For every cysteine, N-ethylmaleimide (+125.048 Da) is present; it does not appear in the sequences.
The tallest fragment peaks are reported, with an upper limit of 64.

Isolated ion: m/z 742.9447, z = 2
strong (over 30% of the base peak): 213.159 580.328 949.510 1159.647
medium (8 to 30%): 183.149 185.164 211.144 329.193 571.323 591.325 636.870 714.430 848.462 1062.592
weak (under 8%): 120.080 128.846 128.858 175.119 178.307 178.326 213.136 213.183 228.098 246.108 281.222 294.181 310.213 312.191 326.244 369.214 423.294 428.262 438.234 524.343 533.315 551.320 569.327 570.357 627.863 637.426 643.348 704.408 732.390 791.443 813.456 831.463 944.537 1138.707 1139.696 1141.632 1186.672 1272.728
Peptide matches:
1) VLIPLTGSLYVPGR [99%]
Precursor error: -0.9 ppm; Matched intensity: 85%; Bonds covered: 11 of 13; Neutral mass: 1483.875 Da; Residues whose order the peaks leave open: V1-L2, P12-G13
Marked peaks: 175.119 = y1, 329.193 = y3, 428.262 = y4, 591.325 = y5, 704.408 = y6, 791.443 = y7, 848.462 = y8, 949.510 = y9, 1062.592 = y10, 1159.647 = y11, 580.328 = y11²⁺, 1272.728 = y12, 636.870 = y12²⁺, 213.159 = b2, 326.244 = b3, 423.294 = b4, 637.426 = b6, 1141.632 = y11-H2O, 571.323 = y11-H2O²⁺, 627.863 = y12-H2O²⁺, 185.164 = a2, 183.149 = internal IP-CO, 211.144 = internal IP, 228.098 = internal TGS-H2O, 246.108 = internal TGS, 294.181 = internal PLT-H2O, 312.191 = internal PLT, 369.214 = internal PLTG, 569.327 = internal PLTGSL

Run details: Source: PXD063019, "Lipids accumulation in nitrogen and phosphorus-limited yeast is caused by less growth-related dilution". The study covers Yarrowia lipolytica and Rhodotorula toruloides. Conditions of this sample: strain: IFO0880; material: cells; method: label-free data-dependent acquisition, Orbitrap Fusion Lumos. The digesting enzyme was trypsin. MS/MS fragmentation: HCD.